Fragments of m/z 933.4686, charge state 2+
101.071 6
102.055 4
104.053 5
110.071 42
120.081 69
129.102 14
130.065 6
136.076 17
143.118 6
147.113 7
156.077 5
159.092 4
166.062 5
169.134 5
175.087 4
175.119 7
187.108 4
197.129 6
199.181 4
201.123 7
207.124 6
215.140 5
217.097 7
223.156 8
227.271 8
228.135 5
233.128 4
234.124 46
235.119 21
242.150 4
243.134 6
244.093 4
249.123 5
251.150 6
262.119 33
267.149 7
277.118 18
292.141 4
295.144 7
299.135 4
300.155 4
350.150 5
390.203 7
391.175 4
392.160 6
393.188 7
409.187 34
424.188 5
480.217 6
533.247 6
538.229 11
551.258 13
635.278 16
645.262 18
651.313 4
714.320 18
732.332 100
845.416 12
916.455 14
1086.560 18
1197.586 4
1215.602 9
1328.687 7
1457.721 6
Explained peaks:
  102.06 imm. E
  110.07 imm. H
  120.08 imm. F
  136.08 imm. Y
  207.12 PH-CO internal
  215.14 EL-CO internal
  234.12 a2
  235.12 PH internal
  242.15 GIA internal
  243.13 EL internal
  249.12 FE-CO internal
  262.12 b2
  267.15 FF-CO internal
  277.12 FE internal
  292.14 PHG internal
  295.14 FF internal
  300.16 LEG internal
  390.20 FEL internal
  391.18 b3-H2O
  392.16 b3-NH3
  393.19 PHGT internal
  409.19 b3
  424.19 FFE internal
  480.22 PHGTS internal
  538.23 b4
  551.26 PHGTSA internal
  635.28 y6
  651.31 b5
  714.32 y7-H2O
  732.33 y7
  845.42 y8
  916.46 y9
  1086.56 y11
  1197.59 y12-H2O
  1215.60 y12
  1328.69 y13
  1457.72 y14
Best candidate: NFFELEGIAIPHGTSAY (90%)
Mods: none | Chemical formula: C87H124N20O26 | Calculated mass: 1864.8996 Da | Mass error: +12.4 ppm | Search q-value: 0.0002 | Peptide ends: one end was not made by the enzyme

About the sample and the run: Enzyme: trypsin. The fragments were produced by HCD.